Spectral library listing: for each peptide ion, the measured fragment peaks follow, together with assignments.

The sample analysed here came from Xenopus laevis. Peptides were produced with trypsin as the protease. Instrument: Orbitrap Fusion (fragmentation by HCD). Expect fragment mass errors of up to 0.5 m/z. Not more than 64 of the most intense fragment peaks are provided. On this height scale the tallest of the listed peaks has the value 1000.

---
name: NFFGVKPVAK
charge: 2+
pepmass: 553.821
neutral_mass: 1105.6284
masses: [120.2,129.1,130.1,147.0,173.1,175.1,201.1,218.1,229.1,234.1,235.0,262.1,325.2,349.8,355.1,372.0,391.0,397.3,409.1,414.2,423.2,423.9,436.2,496.4,501.5,542.4,543.2,544.8,601.0,615.5,629.4,630.3,698.3,699.3,709.4,717.7,718.8,723.5,763.3,772.3,827.2,831.4,845.4,846.5,887.5,891.4,916.4,917.5,934.4,975.3,977.5,992.4,1002.5,1003.4,1017.4,1018.3,1030.5,1073.3,1100.5,1101.5,1114.6,1115.4,1116.3,1117.4]
heights: [256,862,375,381,326,267,306,193,212,1000,220,361,131,139,106,91,178,128,245,524,321,236,142,147,222,190,174,315,115,133,125,264,494,309,89,88,95,115,124,115,109,97,533,409,91,122,95,56,54,76,52,83,76,61,38,38,57,42,21,14,34,84,58,189]
assignment: [null,"y1-H2O+",null,"y1+",null,null,"y2-NH3+","y2+",null,"a2+",null,"b2+",null,"y7++",null,null,"b3-H2O+","y4-NH3+","b3+","y4+","y8++",null,null,null,null,"y5+",null,"prec-H2O++",null,null,null,null,"y7+",null,null,null,null,null,null,"b7-H2O+",null,null,"y8+",null,null,null,null,null,null,null,null,"y9+",null,null,null,null,null,null,null,null,null,null,null,null]
Probability correct: 99%

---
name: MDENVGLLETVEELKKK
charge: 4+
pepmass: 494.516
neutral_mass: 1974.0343
masses: [129.1,147.1,157.1,173.0,185.1,199.2,201.2,215.1,227.1,243.1,244.0,258.3,357.2,359.1,370.1,376.1,378.4,387.4,403.2,479.6,487.9,490.0,516.2,534.9,543.2,544.2,552.3,553.2,608.9,609.8,628.3,629.2,646.1,691.3,744.2,757.3,758.3,761.3,774.4,775.4,803.4,804.3,805.3,828.4,873.4,874.5,942.3,957.4,958.3,974.4,975.4,976.6,1051.3,1054.3,1085.4,1086.5,1087.6,1103.4,1104.5,1105.5,1106.7,1216.6,1387.7,1388.9]
heights: [939,540,429,779,459,447,983,579,352,408,432,407,195,465,211,245,190,263,431,296,685,787,328,318,720,1000,832,469,941,396,540,409,381,666,311,293,441,365,698,369,95,357,229,106,312,231,60,168,91,488,548,102,43,40,94,76,56,191,162,51,63,64,42,44]
assignment: ["y1-H2O+","y1+",null,null,null,null,null,null,null,null,null,null,null,null,null,"b3+",null,null,"y3+",null,"y8++",null,"y4+",null,null,null,null,null,"y10++",null,null,null,"b6+",null,null,"y6-NH3+",null,null,"y6+","y6+ isotope",null,null,null,null,"y7+",null,null,"y8-NH3+","y8-NH3+ isotope","y8+",null,null,null,null,"b10-NH3+ or y9-H2O+",null,null,"y9+","y9+ isotope",null,null,"y10+",null,null]
Probability correct: 99%

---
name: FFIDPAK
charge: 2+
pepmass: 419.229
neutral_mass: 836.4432
masses: [120.1,121.0,129.1,130.1,147.1,169.0,218.1,233.1,267.1,268.1,286.1,295.2,315.1,316.1,326.2,340.2,374.1,375.9,401.1,430.2,449.1,477.4,509.3,523.3,543.1,544.2,568.5,577.4,622.3,637.2,660.2,678.7,690.3,691.3,724.2,725.2,729.1,746.2,748.4,764.1]
heights: [393,193,258,226,347,140,136,87,519,74,52,114,1000,283,43,39,38,38,50,180,49,50,32,34,250,115,34,33,38,25,26,26,177,100,37,60,14,18,23,20]
assignment: [null,null,"y1-H2O+",null,"y1+",null,"y2+",null,"a2+",null,null,"b2+","y3+",null,null,null,null,null,null,"y4+",null,null,null,"b4+","y5+","y5+ isotope",null,null,null,null,null,null,"y6+",null,null,null,null,null,null,null]
Probability correct: 99%